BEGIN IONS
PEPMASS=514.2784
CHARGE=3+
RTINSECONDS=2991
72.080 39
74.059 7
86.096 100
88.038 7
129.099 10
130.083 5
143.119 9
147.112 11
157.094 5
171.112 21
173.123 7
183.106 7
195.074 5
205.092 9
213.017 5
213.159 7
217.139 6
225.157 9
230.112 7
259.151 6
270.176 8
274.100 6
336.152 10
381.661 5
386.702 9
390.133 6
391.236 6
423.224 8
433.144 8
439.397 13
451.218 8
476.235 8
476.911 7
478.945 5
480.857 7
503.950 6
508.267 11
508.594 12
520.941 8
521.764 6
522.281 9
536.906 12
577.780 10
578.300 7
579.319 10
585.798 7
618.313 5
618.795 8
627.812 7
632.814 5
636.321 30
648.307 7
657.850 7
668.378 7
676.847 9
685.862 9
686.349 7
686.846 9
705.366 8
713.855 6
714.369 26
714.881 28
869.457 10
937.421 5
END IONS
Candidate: LGVTQC[Carbamidomethyl]TIAHALEK
Conf.: near certain, 99%
Modified residues: carbamidomethylation on C6
Formula: C66H113N19O21S
Calculated monoisotopic mass: 1539.8079 Da
Matched intensity: 51%
Backbone bonds with an ion: 8 of 13
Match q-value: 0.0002
Protein match: Sucrose synthase (L484_019552, W9S3U8)
Residues: 427-440
Observed mass: 1539.813 Da
Stretches of unproven order: C6-T7, A9-E13
Peaks accounted for: 72.080 is imm V, 74.059 is y1++, 86.096 is imm L/I, 143.119 is a2+, 147.112 is y1+, 171.112 is b2+, 230.112 is internal-TQ, 270.176 is b3+, 391.236 is y7++, 508.267 is parent-H2O+++, 508.594 is parent-NH3+++, 521.764 is y9++, 579.319 is y5-H2O+, 585.798 is y10++, 627.812 is y11-NH3++, 636.321 is y11++, 668.378 is y6+, 676.847 is y12-H2O++, 685.862 is y12++, 705.366 is y13-H2O++, 714.369 is y13++

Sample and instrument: The sample under study is from Morus alba. The sample: material: suspension culture cells; extract: total protein, phenol extraction, tryptic digest; time: 24 h. Protease: trypsin. Peptides were fragmented with CID and the spectra were recorded on 6550 iFunnel Q-TOF LC/MS.